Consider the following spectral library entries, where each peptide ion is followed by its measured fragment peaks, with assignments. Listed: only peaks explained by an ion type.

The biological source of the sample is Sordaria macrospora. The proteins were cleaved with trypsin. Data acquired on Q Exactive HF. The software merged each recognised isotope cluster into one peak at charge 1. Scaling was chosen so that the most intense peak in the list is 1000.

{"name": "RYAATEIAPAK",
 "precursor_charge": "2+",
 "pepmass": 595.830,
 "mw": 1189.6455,
 "moz": [84.045, 84.082, 86.097, 102.056, 129.103, 130.087, 136.076, 141.102, 147.113, 169.097, 200.140, 218.150, 240.136, 297.193, 315.203, 368.231, 386.241, 499.323, 675.316, 692.339, 777.429, 805.424, 848.465, 859.424, 876.458, 1016.557, 1044.546, 1190.654],
 "abundance": [15, 337, 365, 46, 406, 279, 23, 152, 669, 237, 54, 201, 22, 65, 1000, 14, 165, 24, 16, 354, 24, 193, 324, 15, 695, 42, 102, 96],
 "assignment": ["imm E-H2O", "imm K-NH3", "imm L/I", "imm E", "y1-H2O", "y1-NH3", "imm Y", "int. AP-CO", "y1", "int. AP", "y2-H2O", "y2", "int. APA", "y3-H2O", "y3", "y4-H2O", "y4", "y5", "b6-NH3", "b6", "a7", "b7", "a8", "b8-NH3", "b8", "a10", "b10", "precursor"]}
Conf.: very high

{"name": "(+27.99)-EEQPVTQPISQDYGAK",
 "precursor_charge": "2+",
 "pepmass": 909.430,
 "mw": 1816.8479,
 "moz": [129.103, 130.050, 130.086, 158.045, 201.123, 218.150, 269.078, 275.170, 280.166, 287.086, 298.176, 397.136, 415.144, 426.233, 438.237, 768.355, 978.497],
 "abundance": [130, 143, 105, 159, 123, 87, 179, 87, 466, 561, 449, 380, 189, 379, 121, 128, 1000],
 "assignment": ["y1-H2O", "a1", "y1-NH3", "b1", "y2-NH3", "y2", "b2-H2O", "y3", "int. PVT-H2O", "b2", "int. PVT", "b3-H2O", "b3", "int. QPVT", "y4", "y7", "y9"]}
Conf.: high

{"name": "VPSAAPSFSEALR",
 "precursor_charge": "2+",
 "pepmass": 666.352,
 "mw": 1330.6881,
 "moz": [102.056, 120.081, 169.134, 175.120, 197.128, 238.119, 256.130, 284.162, 327.167, 327.205, 355.198, 359.241, 398.240, 426.235, 722.383, 906.474, 977.506, 1048.535, 1135.567],
 "abundance": [97, 158, 248, 165, 191, 244, 390, 46, 409, 57, 93, 36, 94, 39, 36, 1000, 113, 84, 157],
 "assignment": ["imm E", "imm F", "a2", "y1", "b2", "int. PSA-H2O", "int. PSA", "b3", "int. PSAA", "a4", "b4", "y3", "a5", "b5", "y6", "y8", "y9", "y10", "y11"]}
Conf.: very high